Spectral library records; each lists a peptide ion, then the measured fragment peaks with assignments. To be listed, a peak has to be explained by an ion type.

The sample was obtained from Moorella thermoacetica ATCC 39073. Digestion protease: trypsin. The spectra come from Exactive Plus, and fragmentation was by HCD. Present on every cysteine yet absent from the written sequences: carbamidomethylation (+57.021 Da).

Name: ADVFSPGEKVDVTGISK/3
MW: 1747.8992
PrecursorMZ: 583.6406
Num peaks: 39
129.1025 394 y1-H2O
130.0865 96 y1-NH3
147.1130 145 y1
155.0815 68 int. PG
159.0764 179 a2
173.1286 350 int. VT-CO
187.0714 284 b2
187.1077 109 int. DV-CO
201.1235 177 int. VT
207.1129 84 int. FS-CO
215.1027 56 int. DV
216.1344 80 y2-H2O
219.1492 176 int. VF-CO
234.1449 363 y2
235.1072 79 int. FS
247.1441 98 int. VF
258.1450 71 a3
286.1396 160 b3
371.1559 44 int. SPGE
404.2515 88 y4
412.2185 104 int. PGEK
505.2981 101 y5
566.8146 94 y11 2+
577.6408 89 parent-H2O 3+
604.3675 98 y6
606.3348 59 y12-H2O 2+
615.3408 999 y12 2+
626.3118 46 int. PGEKVD
649.8519 79 y13-H2O 2+
658.8566 533 y13 2+
719.3941 181 y7
723.3892 75 y14-H2O 2+
732.3912 260 y14 2+
781.9236 77 y15 2+
800.4596 44 y8-H2O
818.4622 165 y8
946.5576 99 y9
1132.6223 86 y11
1229.6747 128 y12
Conf.: 99%

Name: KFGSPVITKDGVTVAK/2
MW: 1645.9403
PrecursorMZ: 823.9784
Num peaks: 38
120.0808 79 Imm-F
129.1023 999 y1-H2O
130.0862 160 y1-NH3
147.1128 354 y1
169.1334 84 int. PV-CO
171.1127 127 int. VA
197.1288 74 int. PV
200.1389 76 y2-H2O
201.1232 225 y2-NH3
218.1499 433 y2
276.1705 101 b2
317.2180 195 y3
333.1916 71 b3
392.2313 113 a4
402.2125 293 b4-H2O
418.2654 283 y4
420.2246 287 b4
574.3550 611 y6
614.3687 134 y12 2+
616.3459 174 b6
671.3683 82 y7-H2O
686.3932 218 y14 2+
689.3826 611 y7
715.4058 95 b14 2+
729.4288 391 b7
750.9263 125 b15 2+
759.9304 351 y15 2+
814.9743 337 parent-H2O 2+
817.4830 135 y8
830.4832 151 b8
918.5242 328 y9
958.5729 217 b9
1031.6144 207 y10
1073.5962 213 b10
1227.7316 594 y12
1371.7867 150 y14
1429.7991 71 b14
1518.8611 88 y15
Conf.: 99%

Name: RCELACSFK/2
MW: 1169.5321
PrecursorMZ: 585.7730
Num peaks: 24
84.0451 143 Imm-E-H2O
84.0814 741 Imm-K-NH3
86.0970 570 Imm-L/I
102.0552 118 Imm-E
112.0871 78 Imm-R-NH3
120.0809 732 Imm-F
129.1023 999 y1-H2O
130.0864 486 y1-NH3
133.0430 179 Imm-C(cam)
147.1127 733 y1
280.1347 61 b4 2+
294.1809 236 y2
315.6549 67 b5 2+
381.2135 115 y3
446.1800 113 b3
559.2633 162 b4
576.7614 79 parent-H2O 2+
602.3055 68 a5
630.3022 271 b5
790.3278 183 b6
849.3707 201 a7
877.3660 343 b7
996.4379 253 y8-H2O
1024.4293 167 b8
Conf.: 99%

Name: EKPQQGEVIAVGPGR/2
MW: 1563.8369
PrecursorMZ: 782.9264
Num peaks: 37
175.1161 43 y1
226.1188 417 int. PQ
240.1344 252 b2-H2O
258.1414 22 b2
315.1271 16 int. QGE
329.1934 60 y3
354.1772 210 int. PQQ
369.1844 54 y4-NH3
386.2146 416 y4
411.1959 27 int. PQQG
465.2436 27 b4-H2O
483.2556 24 b4
485.2840 123 y5
540.2395 66 int. PQQGE
556.3205 281 y6
593.3047 21 b5-H2O
594.2885 18 b5-NH3
596.8242 70 y12-H2O 2+
605.8276 28 y12 2+
611.3173 60 b5
639.3098 72 int. PQQGEV
645.3497 20 y13-H2O 2+
645.8438 192 y13-NH3 2+
654.3571 999 y13 2+
669.4042 203 y7
718.4054 79 y14 2+
718.9090 84 y14 2+ iso1
768.4724 190 y8
773.9231 205 parent-H2O 2+
897.5161 72 y9
954.5369 459 y10
1064.5844 32 y11-H2O
1065.5717 96 y11-NH3
1082.5964 428 y11
1193.6272 46 y12-NH3
1210.6523 81 y12
1307.7078 340 y13
Conf.: 99%

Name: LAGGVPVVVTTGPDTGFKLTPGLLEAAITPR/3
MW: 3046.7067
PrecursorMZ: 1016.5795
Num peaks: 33
214.1180 71 int. GGV
271.1755 43 a4
272.1705 43 y2
285.1547 218 int. AGGV
296.1956 190 int. VPV
299.1703 198 b4
353.2170 95 int. GVPV
370.2434 334 a5
373.2177 49 y3
395.2636 76 int. VPVV
398.2390 142 b5
496.3112 38 int. PVVVT
628.3771 58 y6
693.4271 30 b8
757.4184 52 y7
870.5009 42 y8
999.0497 43 y19 2+
1027.5668 88 y20 2+
1078.0891 75 y21 2+
1128.6125 136 y22 2+
1137.6586 322 y11
1178.1475 146 y23 2+
1227.6920 97 y24 2+
1238.7052 124 y12
1325.7493 470 y26 2+
1326.2411 999 y26 2+ iso1
1351.7864 91 y13
1479.8928 42 y14
1683.9700 40 y16
1785.0248 57 y17
1997.0940 38 y19
2054.1313 41 y20
2155.1838 29 y21
Conf.: 99%